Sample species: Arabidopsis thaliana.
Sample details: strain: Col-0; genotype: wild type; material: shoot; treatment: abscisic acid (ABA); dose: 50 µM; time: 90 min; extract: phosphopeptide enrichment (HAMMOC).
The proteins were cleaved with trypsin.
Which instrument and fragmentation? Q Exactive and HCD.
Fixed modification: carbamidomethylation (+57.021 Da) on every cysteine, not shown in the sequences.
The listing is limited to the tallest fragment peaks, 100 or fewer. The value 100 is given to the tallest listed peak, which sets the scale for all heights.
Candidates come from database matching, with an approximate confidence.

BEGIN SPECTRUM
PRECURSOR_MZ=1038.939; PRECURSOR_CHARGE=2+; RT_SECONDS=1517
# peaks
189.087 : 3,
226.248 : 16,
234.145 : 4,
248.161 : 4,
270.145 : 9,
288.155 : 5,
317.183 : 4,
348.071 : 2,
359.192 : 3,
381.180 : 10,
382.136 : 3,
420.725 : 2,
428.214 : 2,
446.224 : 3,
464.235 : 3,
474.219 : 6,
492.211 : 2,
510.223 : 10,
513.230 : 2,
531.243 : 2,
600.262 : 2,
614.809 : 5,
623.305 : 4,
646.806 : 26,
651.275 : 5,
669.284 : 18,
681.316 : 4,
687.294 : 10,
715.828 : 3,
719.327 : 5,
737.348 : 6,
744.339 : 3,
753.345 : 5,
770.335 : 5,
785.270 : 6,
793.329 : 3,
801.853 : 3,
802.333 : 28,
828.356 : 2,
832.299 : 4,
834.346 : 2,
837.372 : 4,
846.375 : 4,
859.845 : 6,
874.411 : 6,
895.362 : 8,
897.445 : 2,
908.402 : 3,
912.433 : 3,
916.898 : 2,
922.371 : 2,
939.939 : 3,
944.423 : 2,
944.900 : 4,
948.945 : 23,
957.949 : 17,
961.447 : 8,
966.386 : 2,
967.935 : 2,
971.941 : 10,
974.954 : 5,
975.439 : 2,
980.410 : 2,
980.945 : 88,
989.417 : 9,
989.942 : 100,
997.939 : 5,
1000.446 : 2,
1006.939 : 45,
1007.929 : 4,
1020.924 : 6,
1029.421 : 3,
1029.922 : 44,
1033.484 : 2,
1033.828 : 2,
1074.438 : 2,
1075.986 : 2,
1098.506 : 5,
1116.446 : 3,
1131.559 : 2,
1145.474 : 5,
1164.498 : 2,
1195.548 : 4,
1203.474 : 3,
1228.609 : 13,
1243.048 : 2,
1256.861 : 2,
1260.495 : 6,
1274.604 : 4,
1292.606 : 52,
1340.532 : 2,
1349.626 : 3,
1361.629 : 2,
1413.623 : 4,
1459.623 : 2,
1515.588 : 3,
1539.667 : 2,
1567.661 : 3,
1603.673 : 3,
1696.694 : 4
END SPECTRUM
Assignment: TSVADGSS[Phospho]PPHSHNIEM[Oxidation]SK
Chance of being right: 99%
Modified residues: phosphorylation on S8 and oxidation on M17
Stretches of unproven order: T1-S2, S7-S8, S18-K19
Assigned peaks: parent-H3PO4++ at 989.942, y11+ at 1292.606, parent-CH4SO++ at 1006.939, parent-H2O++ at 1029.922, y14++ at 802.333, y11++ at 646.806, y11-CH4SO+ at 1228.609, y3+ at 381.180, y4+ at 510.223, b8-H3PO4+ at 687.294, b3-H2O+ at 270.145, y16++ at 895.362, y8+ at 961.447, y6+ at 737.348, y7+ at 874.411, b8+ at 785.270, y15++ at 859.845, b5+ at 474.219, y9+ at 1098.506, b3+ at 288.155, y14-H3PO4++ at 753.345, y11-CH4SO++ at 614.809, y14-CH4SO++ at 770.335, y17++ at 944.900, y3-CH4SO+ at 317.183, y11-H2O+ at 1274.604, b16+ at 1696.694, y12-H3PO4++ at 681.316, y5+ at 623.305, y2+ at 234.145, y16-H3PO4++ at 846.375, y10+ at 1195.548, b15+ at 1567.661, y14-H2O++ at 793.329, b4+ at 359.192, b11+ at 1116.446, b2+ at 189.087, a5+ at 446.224, y14+ at 1603.673, b12+ at 1203.474, b6-H2O+ at 513.230, y8-CH4SO+ at 897.445, b6+ at 531.243, y8-NH3+ at 944.423, y12-H3PO4+ at 1361.629, b17++ at 922.371, b18-H3PO4++ at 916.898, b13+ at 1340.532, y10-CH4SO+ at 1131.559, a15+ at 1539.667, b7-H2O+ at 600.262, y4-H2O+ at 492.211